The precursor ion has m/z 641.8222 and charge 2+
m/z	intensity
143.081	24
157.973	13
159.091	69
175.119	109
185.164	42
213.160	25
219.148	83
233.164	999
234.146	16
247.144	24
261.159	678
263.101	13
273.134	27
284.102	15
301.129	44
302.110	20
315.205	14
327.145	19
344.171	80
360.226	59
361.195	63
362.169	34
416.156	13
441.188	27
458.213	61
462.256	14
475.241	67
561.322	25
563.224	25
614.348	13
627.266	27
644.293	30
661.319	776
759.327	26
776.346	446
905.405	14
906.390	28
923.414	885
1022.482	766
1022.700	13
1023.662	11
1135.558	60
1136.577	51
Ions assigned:
y_1 +R	175.119
y_2 +W	361.195
y_3 +N	475.241
y_4 +W	661.319
y_5 +D	776.346
y_6 +F	923.414
y_7 +V	1022.482
y_8 +L	1135.558
b_2 +FL	261.159
b_3 +V	360.226
y_2-17	344.171
y_3-17	458.213
y_4-17	644.293
y_5-17	759.327
y_6-17	906.390
a_2	233.164
internal LV-28	185.164
internal LV	213.160
internal VF-28	219.148
internal VF	247.144
internal FD	263.101
internal WN-28	273.134
internal WN	301.129
internal DW	302.110
internal VFD	362.169
internal DWN	416.156
internal FDWN	563.224
imm. W	159.091
Best match: FLVFDWNWR - 99%
PTMs: none
Molecular formula: C65H83N15O13
Theoretical neutral mass: 1281.6295 Da
Precursor mass error: +0.3 ppm
Matched intensity: 95%
Cleavages seen: 8 of 8
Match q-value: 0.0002
From protein: Protein CMSS1 (Cmss1, Q5FVR6)
Protein positions: 229-237
Order not shown by the fragments: none

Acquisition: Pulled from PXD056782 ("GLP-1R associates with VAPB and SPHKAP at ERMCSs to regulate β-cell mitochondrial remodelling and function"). The sample derives from Rattus norvegicus. The study asks how the activated GLP-1 receptor in pancreatic beta cells links to mitochondrial remodelling. Anti-FLAG co-immunoprecipitates from rat INS-1 832/3 cells stably expressing SNAP/FLAG-tagged human GLP-1R were analysed by label-free LC-MS/MS to define receptor interactors under vehicle versus brief agonist stimulation. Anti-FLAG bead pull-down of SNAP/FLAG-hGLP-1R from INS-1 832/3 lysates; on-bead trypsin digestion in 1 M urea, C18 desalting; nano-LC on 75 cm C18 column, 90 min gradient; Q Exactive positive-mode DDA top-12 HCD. Sample details: material: beta cell line (insulinoma cells); extract: anti-FLAG co-immunoprecipitate, on-bead tryptic digest. enzyme=trypsin. For these measurements the instrument was Q Exactive and fragmentation was done by HCD.